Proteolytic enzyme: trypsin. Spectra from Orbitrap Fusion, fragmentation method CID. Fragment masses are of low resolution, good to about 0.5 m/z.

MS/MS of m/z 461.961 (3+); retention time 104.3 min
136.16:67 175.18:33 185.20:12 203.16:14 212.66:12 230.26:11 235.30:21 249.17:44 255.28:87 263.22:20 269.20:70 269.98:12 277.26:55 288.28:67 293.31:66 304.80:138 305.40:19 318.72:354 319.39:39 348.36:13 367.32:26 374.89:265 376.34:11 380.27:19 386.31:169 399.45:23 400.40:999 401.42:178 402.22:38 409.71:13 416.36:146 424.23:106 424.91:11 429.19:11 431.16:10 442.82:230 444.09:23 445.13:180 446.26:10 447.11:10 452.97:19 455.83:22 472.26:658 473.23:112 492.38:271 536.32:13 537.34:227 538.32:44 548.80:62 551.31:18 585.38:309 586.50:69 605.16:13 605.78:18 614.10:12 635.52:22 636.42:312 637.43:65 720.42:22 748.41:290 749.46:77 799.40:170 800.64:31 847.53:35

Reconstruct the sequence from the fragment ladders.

Precursor m/z 461.961, charge 3+, neutral mass 1382.861 Da.

y series from the C-terminal end, starting value H2O + H+ (19.018):
y1 175.18: +156.16 = R
y2 288.28: +113.10 = L/I
y4 472.26: +183.98 = perhaps A + L/I, or P + S (order unknown)
y5 585.38: +113.12 = L/I
y6 748.41: +163.03 = Y
y7 847.53: +99.12 = V
Taking the last y ion from MH+ leaves 536.34 = perhaps C(+57.02) + F, or C(+57.02) + M(+15.99), after taking off the terminal +229.16 (order unknown)

Series: b; read from: N-terminus; start: a proton (1.007):
b1 367.32: +366.31 = H with the terminal +229.16
b3 537.34: +170.02 = perhaps A + V, or G + L/I (order unknown)
b4 636.42: +99.08 = V
b5 799.40: +162.98 = Y

The steps fix [+229.1629]-H[170.02 Da]VYL[183.98 Da]LR, where a mass stands for residues that they leave open. Read L as L or I.

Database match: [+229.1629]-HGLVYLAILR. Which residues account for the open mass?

Gap 170.02 -> GL (170.106)
Gap 183.98 -> AI (184.121)
Whole peptide: calculated 1382.860 Da, measured 1382.861.

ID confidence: 99%
Assigned peaks:
- immonium Y, 136.16
- y1, 175.18
- b3^2, 269.20
- y2, 288.28
- y5^2, 293.31
- b4^2, 318.72
- b1, 367.32
- y6^2, 374.89
- b5^2, 400.40
- b2 or y7^2, 424.23
- y4, 472.26
- y4+i, 473.23
- b7^2, 492.38
- b3, 537.34
- b3+i, 538.32
- b8^2, 548.80
- y5, 585.38
- y5+i, 586.50
- b4, 636.42
- b4+i, 637.43
- y6, 748.41
- y6+i, 749.46
- b5, 799.40
- y7, 847.53